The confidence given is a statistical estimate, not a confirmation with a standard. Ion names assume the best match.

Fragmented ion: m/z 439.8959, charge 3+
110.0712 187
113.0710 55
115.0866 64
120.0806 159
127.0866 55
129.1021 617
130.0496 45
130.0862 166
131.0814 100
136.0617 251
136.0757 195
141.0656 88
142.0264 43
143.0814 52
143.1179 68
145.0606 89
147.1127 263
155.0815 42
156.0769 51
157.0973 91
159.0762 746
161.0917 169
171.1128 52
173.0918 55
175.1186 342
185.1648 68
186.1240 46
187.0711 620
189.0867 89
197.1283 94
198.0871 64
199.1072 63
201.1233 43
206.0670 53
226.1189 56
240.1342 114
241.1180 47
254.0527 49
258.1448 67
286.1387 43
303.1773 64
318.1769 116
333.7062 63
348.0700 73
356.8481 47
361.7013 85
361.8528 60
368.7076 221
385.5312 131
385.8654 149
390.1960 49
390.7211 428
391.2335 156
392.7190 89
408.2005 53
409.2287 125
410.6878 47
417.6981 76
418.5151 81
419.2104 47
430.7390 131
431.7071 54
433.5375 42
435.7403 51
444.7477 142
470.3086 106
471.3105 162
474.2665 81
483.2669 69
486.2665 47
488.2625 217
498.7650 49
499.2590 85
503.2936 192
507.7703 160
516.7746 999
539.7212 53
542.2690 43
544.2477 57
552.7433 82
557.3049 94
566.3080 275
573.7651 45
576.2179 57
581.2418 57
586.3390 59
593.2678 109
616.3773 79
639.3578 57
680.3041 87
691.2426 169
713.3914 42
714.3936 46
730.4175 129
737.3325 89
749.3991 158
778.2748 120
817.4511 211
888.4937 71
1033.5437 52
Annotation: [(516.7746, "y11^2"), (159.0762, "a2"), (187.0711, "b2"), (129.1021, "y1-18"), (566.3080, "y12^2"), (147.1127, "y1"), (488.2625, "y10^2"), (817.4511, "y8"), (503.2936, "y5"), (130.0862, "y1-17"), (507.7703, "y11-18^2"), (444.7477, "y9^2"), (730.4175, "y7"), (409.2287, "y8^2"), (318.1769, "y3"), (131.0814, "y2^2"), (557.3049, "y12-18^2"), (616.3773, "y6"), (888.4937, "y9"), (258.1448, "a3"), (435.7403, "y9-18^2"), (486.2665, "y5-17"), (286.1387, "b3"), (713.3914, "y7-17")]
First choice: DAVGSASNLGKGNK (prob. 0.99)
PTMs: none | Formula: C53H92N18O21 | Monoisotopic mass: 1316.6684 Da | Mass error: -1.9 ppm | Bond coverage: 11 of 13 | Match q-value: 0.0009 | Protein match: Delta-aminolevulinic acid dehydratase (hemB, Q59643) | Position in protein: 216-229 | Organism: Pseudomonas aeruginosa | Measured neutral mass: 1316.666 Da

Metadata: The analysed material came from Pseudomonas aeruginosa PAO1. Sample details: strain: PAO1; genotype: overexpression of pfkA-pfkB-pfpC (KKP) from pHERD20T; treatment: L-arabinose induction; medium: LB with ampicillin. Cleaved with trypsin. Recorded with HCD fragmentation (instrument: Q Exactive HF).